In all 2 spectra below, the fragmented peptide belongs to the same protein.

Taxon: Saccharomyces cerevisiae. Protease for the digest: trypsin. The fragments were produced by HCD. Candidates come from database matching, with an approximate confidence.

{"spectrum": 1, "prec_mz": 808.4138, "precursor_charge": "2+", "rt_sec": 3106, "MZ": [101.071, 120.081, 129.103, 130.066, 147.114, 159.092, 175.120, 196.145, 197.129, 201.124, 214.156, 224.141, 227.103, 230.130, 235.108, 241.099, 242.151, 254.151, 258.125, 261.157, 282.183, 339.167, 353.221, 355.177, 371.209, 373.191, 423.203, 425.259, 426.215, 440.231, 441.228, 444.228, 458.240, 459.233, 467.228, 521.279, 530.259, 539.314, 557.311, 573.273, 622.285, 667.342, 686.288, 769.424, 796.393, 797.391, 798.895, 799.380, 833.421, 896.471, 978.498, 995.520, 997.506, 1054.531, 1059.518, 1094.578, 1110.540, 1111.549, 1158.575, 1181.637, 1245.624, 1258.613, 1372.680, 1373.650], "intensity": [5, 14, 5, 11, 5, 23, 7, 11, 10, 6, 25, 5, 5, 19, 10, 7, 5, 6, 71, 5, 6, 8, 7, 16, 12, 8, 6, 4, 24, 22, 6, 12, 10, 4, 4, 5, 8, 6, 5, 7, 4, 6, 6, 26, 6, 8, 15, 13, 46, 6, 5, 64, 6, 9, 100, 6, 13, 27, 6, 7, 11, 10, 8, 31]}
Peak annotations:
147.114 y1
261.157 y2
521.279 y4
833.421 y7
1059.518 y9
530.259 y9 2+
1158.575 y10
1245.624 y11
258.125 b2
371.209 b3
458.240 b4
557.311 b5
129.103 y1-H2O
769.424 y7-CH4SO
995.520 y9-CH4SO
440.231 b4-H2O
230.130 a2
573.273 int. PSQM[Oxidation]I
686.288 int. PEPSQM[Oxidation]
101.071 imm Q
159.092 imm W
First choice: WAISVPEPSQM[Oxidation]INK (99%)

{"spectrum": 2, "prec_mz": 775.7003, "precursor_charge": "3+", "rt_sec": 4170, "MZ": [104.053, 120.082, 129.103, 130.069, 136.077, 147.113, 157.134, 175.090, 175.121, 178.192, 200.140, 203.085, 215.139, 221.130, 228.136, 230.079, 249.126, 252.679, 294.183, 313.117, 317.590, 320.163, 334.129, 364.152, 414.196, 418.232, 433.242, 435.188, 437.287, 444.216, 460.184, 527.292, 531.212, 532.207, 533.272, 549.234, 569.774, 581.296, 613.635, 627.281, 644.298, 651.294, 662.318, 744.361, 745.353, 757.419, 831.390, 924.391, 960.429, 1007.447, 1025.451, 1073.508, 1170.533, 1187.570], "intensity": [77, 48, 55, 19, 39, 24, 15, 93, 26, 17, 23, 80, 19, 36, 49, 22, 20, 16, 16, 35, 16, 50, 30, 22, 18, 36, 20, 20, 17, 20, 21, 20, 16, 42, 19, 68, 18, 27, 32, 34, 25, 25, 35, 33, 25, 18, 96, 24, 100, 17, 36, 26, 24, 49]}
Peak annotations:
147.113 y1
294.183 y2
581.296 y5
744.361 y6
831.390 y7
960.429 y8
1073.508 y9
1187.570 y10
203.085 b2
334.129 b3
924.391 b8
1025.451 b9
569.774 b10 2+
129.103 y1-H2O
1170.533 y10-NH3
1007.447 b9-H2O
175.090 a2
200.140 int. IN-CO
215.139 int. TI
228.136 int. IN
435.188 int. ESAF
104.053 imm M
120.082 imm F
136.077 imm Y
First choice: MAMFDKEATINLESYESAFK (99%)

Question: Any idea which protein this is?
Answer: Probable electron transfer flavoprotein-ubiquinone oxidoreductase, mitochondrial (CIR2, Q08822).

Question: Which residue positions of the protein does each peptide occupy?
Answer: WAISVPEPSQMINK (154-167), MAMFDKEATINLESYESAFK (431-450).

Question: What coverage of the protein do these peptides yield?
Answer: The covered part amounts to 34 of 631 residues (5%).